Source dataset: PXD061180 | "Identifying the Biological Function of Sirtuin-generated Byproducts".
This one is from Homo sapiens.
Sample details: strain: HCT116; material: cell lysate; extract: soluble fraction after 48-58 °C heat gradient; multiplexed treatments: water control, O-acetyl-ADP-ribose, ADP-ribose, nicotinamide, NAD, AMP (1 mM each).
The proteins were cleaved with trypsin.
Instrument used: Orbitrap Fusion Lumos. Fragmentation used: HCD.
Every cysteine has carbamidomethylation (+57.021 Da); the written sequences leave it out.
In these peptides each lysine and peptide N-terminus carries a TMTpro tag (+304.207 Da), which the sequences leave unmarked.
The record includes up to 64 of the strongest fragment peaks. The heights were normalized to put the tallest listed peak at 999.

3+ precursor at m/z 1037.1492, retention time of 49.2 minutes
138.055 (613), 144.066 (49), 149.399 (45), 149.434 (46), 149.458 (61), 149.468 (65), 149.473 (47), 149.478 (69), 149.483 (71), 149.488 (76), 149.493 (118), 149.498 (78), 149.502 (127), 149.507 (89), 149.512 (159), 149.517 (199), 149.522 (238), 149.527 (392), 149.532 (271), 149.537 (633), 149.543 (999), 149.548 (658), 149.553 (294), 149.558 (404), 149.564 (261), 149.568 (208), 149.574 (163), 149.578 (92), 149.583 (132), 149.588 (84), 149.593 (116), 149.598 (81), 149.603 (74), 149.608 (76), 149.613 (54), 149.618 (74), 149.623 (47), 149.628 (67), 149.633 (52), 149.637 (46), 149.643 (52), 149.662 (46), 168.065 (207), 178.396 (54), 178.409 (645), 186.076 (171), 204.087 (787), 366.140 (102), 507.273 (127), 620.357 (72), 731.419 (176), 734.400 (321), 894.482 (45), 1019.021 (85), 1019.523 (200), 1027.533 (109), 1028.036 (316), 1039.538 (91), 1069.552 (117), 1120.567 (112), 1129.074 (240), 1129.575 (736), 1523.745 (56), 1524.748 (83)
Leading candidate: SDLNPAN[Glycan:HexNAc2Hex4]GSYPFQALR with an M+1 precursor
Confidence in the match: probable
Alternatives: none
Chemical formula: C125[13C]7H207N25[15N]2O58
Explained intensity: 33%
Protein: Putative phospholipase B-like 2 (PLBD2, Q8NHP8)
Location: 509-524
Protein's organism: Homo sapiens
Observed mass: 3108.426 Da (M+1 peak)
Stretches of unproven order: S1-D2, P5-S9, P11-R16
Ions assigned: 731.419 -> y6; 894.482 -> y7 +Y; 507.273 -> b2 +SD; 620.357 -> b3 +L; 734.400 -> b4 +N; 138.055 -> HexNAc fragment oxonium; 144.066 -> HexNAc fragment oxonium; 168.065 -> HexNAc-2H2O oxonium; 186.076 -> HexNAc-H2O oxonium; 204.087 -> HexNAc oxonium; 366.140 -> HexHexNAc oxonium; 1027.533 -> Y0²⁺; 1129.074 -> Y1²⁺; 1028.036 -> Y0²⁺ M+1; 1129.575 -> Y1²⁺ M+1